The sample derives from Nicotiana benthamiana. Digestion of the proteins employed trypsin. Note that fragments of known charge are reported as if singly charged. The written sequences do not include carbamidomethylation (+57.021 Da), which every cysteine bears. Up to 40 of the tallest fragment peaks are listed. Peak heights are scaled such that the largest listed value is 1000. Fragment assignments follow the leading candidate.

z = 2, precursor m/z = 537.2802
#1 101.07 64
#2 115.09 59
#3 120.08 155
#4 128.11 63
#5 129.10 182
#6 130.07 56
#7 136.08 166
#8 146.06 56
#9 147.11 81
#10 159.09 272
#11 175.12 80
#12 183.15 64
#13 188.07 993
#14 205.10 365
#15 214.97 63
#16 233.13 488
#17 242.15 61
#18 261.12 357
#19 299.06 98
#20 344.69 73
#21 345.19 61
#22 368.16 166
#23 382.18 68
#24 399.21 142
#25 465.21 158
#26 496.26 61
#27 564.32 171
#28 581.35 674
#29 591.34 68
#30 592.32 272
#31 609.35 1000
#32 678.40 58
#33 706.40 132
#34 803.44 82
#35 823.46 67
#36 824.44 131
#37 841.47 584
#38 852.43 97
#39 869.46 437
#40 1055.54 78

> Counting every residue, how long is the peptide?
Number of residues: 8.

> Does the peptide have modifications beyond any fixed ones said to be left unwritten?
Negative.

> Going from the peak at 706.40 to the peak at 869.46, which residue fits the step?
Taking the difference yields 163.06, in agreement with tyrosine (Y), residue mass 163.06.

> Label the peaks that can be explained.
* 205.10 = y1
* 368.16 = y2
* 465.21 = y3
* 399.21 = b3
* 496.26 = b4
* 609.35 = b5
* 706.40 = b6
* 869.46 = b7
* 382.18 = b3-NH3
* 591.34 = b5-H2O
* 592.32 = b5-NH3
* 344.69 = b6-H2O++
* 345.19 = b6-NH3++
* 852.43 = b7-NH3
* 101.07 = a1
* 581.35 = a5
* 678.40 = a6
* 841.47 = a7
* 233.13 = int(PY-CO)
* 261.12 = int(PY)
* 136.08 = immonium Y
* 159.09 = immonium W

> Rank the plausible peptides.
QNRPIPYW, firm

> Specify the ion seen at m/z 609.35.
You are looking at b5 at m/z 609.35, which corresponds to the first 5 residues (QNRPI), charge 1+.

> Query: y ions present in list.
y1, y2 and y3.

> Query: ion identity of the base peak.
The signal at m/z 609.35 is annotated b5: the first 5 residues (QNRPI), charge 1+.

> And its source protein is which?
60S ribosomal protein L39-3 (LOC104244315, A0A1U7Y1K3, Nicotiana sylvestris), residues 19 to 26 (shared; other genes: 2).